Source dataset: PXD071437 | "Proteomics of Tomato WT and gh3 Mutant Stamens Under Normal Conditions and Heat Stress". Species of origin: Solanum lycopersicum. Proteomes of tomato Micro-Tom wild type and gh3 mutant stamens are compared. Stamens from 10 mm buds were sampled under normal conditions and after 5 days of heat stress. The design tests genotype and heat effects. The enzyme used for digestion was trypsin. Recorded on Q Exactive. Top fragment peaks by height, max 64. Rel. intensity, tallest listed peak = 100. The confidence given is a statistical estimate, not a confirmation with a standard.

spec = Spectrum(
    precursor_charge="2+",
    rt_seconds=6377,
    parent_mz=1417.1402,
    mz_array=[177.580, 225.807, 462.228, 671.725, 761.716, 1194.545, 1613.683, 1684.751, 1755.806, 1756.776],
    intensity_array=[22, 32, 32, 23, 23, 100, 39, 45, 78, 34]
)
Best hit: GFYTYDAFIAAANSFPGFGTTGDDTAR (60%)
Assigned peaks: 462.228 -> y4 | 1194.545 -> y12 | 1684.751 -> y17 | 1755.806 -> y18